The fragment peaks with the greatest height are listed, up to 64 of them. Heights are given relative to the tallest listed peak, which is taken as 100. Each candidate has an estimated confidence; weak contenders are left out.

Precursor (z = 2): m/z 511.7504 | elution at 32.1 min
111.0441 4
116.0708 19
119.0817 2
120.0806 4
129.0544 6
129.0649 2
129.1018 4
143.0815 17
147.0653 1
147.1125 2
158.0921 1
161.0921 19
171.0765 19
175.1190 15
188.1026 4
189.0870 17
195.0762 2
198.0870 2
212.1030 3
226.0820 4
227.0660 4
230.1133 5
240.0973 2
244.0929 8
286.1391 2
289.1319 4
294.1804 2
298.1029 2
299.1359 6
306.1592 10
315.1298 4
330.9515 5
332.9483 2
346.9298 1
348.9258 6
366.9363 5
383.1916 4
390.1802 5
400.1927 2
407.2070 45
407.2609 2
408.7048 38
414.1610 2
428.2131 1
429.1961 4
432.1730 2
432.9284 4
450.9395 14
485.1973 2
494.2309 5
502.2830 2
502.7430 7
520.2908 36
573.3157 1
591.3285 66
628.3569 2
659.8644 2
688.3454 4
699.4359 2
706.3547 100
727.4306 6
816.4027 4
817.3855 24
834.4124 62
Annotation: 175.1190 (y(1) +R), 306.1592 (y(2) +M), 407.2070 (y(3) +T), 520.2908 (y(4) +L), 591.3285 (y(5) +A), 706.3547 (y(6) +D), 834.4124 (y(7) +Q), 189.0870 (b(2) +ST), 432.1730 (b(4) +QD), 158.0921 (y(1)-17), 289.1319 (y(2)-17), 390.1802 (y(3)-17), 502.2830 (y(4)-18), 573.3157 (y(5)-18), 688.3454 (y(6)-18), 816.4027 (y(7)-18), 817.3855 (y(7)-17), 408.7048 (y(7)-18^2), 171.0765 (b(2)-18), 299.1359 (b(3)-18), 414.1610 (b(4)-18), 485.1973 (b(5)-18), 161.0921 (a(2)), 502.7430 (prec-18^2), 212.1030 (TQ-18 internal), 230.1133 (TQ internal), 244.0929 (QD internal), 315.1298 (QDA internal), 428.2131 (QDAL internal)
Match: STQDALTMR
Posterior probability: 99%
Alternative assignments: none found
PTMs: none | Monoisotopic mass: 1021.4862 Da | Share of listed intensity explained: 78% | Source protein: Tumor necrosis factor receptor superfamily member 19 (TNFRSF19, Q9NS68) | Taxon: Homo sapiens | Precursor neutral mass: 1021.486 Da | Order taken from the database: S1-T2

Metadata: Material from Homo sapiens was analysed. Fragmentation = HCD.